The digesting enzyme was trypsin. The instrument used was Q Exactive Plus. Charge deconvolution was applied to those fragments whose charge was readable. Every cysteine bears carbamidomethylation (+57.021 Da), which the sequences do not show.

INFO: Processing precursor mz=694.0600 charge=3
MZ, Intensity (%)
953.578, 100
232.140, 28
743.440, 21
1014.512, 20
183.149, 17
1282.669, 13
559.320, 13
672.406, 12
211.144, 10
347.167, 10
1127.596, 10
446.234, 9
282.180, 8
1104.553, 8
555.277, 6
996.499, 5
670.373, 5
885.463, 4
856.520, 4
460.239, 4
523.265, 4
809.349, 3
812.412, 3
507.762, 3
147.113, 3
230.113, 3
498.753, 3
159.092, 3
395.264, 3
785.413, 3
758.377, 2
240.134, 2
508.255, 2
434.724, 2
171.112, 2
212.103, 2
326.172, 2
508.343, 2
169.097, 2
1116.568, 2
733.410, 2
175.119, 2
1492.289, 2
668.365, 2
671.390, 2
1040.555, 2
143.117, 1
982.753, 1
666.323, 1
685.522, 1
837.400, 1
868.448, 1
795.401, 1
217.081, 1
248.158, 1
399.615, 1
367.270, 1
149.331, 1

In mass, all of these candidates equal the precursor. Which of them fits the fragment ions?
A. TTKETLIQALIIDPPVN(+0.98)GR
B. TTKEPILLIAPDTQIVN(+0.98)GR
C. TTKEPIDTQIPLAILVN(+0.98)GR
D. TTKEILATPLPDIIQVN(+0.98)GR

Candidate C: TTKEPIDTQIPLAILVN(+0.98)GR. Counting the matched b and y ions gives 7 for A, 7 for B, 15 for C and 5 for D.

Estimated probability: 99%
Ions assigned: 953.578 y9, 232.140 y2, 743.440 y7, 1014.512 b9, 183.149 int. PI-CO, 559.320 y5, 672.406 y6, 211.144 int. PI, 347.167 y3, 1127.596 b10, 446.234 y4, 282.180 int. PLA, 555.277 int. PIDTQ, 996.499 b9-H2O, 670.373 b6, 856.520 y8, 460.239 b4, 507.762 b9(2+), 230.113 int. TQ, 498.753 b9-H2O(2+), 395.264 int. IPLA, 785.413 b7, 434.724 b8-H2O(2+), 212.103 int. TQ-H2O, 326.172 int. PID, 175.119 y1, 668.365 int. PIDTQI, 868.448 b8-H2O, 217.081 int. DT